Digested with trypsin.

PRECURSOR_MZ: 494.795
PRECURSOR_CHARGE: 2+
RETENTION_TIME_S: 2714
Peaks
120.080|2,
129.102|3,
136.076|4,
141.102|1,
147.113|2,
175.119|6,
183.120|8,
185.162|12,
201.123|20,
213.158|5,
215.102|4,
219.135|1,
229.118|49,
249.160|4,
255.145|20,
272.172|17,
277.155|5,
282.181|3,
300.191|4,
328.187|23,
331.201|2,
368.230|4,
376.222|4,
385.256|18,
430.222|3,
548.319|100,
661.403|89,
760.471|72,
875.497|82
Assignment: IDVLYLPR (prob. 0.99)
PTMs: none
Formula: C47H77N11O12
Monoisotopic mass: 987.5753 Da
Bond coverage: 7 of 7
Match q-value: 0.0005
Measured neutral mass: 987.575 Da
Order not shown by the fragments: none
Peak identities:
  136.08 Y immonium
  175.12 y1
  201.12 a2
  213.16 int(VL)
  215.10 int(DV)
  229.12 b2
  249.16 int(LY-CO)
  255.15 y2-NH3
  272.17 y2
  277.16 int(LY)
  300.19 a3
  328.19 b3
  368.23 y3-NH3
  376.22 int(VLY)
  385.26 y3
  548.32 y4
  661.40 y5
  760.47 y6
  875.50 y7